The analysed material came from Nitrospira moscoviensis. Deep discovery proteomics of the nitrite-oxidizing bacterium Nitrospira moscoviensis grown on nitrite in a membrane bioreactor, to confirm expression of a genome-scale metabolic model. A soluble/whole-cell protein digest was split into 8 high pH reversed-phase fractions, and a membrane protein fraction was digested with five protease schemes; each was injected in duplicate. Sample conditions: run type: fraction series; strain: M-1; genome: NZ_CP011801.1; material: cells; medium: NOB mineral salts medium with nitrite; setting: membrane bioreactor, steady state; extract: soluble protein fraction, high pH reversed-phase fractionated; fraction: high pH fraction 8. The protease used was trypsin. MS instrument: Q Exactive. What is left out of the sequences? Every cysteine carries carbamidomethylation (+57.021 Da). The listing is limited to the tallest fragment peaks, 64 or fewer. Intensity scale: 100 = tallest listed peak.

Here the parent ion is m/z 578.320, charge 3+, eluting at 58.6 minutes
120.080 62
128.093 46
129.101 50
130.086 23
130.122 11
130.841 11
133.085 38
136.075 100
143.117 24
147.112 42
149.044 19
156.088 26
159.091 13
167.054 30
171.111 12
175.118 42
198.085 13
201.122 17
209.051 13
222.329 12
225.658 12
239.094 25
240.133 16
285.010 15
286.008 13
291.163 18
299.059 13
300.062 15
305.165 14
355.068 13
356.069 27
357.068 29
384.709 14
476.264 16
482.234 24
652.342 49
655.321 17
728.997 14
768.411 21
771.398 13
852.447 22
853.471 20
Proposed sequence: RPHTYLLSIGIGSYR (confidence 90%)
Modifications: none
Monoisotopic mass: 1731.9420 Da
Share of listed intensity explained: 29%
Organism: Nitrospira moscoviensis
Neutral mass: 1731.938 Da
Assignments:
imm Y 136.08
y1+ 175.12
b6++ 384.71
y4+ 482.23
y6+ 652.34
b5+ 655.32
b6+ 768.41
b14-NH3++ 771.40
y8+ 852.45